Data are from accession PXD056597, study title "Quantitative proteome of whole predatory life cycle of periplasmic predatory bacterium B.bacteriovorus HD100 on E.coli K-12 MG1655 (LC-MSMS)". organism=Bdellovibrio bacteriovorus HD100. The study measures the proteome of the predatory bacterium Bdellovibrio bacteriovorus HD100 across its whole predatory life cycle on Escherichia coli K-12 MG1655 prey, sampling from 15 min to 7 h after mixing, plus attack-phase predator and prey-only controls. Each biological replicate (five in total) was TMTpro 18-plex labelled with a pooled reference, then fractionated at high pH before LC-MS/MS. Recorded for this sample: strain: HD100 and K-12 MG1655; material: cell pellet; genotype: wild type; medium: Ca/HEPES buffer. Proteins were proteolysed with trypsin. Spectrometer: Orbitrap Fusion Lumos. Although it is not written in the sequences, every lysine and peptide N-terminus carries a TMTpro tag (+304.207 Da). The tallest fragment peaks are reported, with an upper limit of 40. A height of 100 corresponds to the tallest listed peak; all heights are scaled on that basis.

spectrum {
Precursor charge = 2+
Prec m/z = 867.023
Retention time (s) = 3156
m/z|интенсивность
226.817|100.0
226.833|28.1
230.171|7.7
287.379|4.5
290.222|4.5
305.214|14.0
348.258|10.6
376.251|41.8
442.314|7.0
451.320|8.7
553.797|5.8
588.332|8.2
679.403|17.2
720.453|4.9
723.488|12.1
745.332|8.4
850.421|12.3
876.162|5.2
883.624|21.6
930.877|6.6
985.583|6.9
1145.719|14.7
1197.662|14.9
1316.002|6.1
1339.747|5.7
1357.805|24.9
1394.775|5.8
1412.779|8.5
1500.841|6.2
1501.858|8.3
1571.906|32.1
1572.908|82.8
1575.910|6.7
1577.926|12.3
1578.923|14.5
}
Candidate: APDFDKK
Confidence: probable, 95%
Mods: only the fixed ones | Formula: C61[13C]21H132N12[15N]6O21 | Calculated mass: 1732.0341 Da | Intensity explained: 30% | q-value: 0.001 | Protein match: Uncharacterized protein (Bd1970, Q6MLN7) | Location: 88-94 | Protein's organism: Bdellovibrio bacteriovorus | Measured neutral mass: 1732.031 Da
Fragment annotation: y1 (451.320) | y2 (883.624) | y4 (1145.719) | y6 (1357.805) | y6++ (679.403) | b1 (376.251) | b3 (588.332) | b5 (850.421) | a1 (348.258) | tag ion (305.214)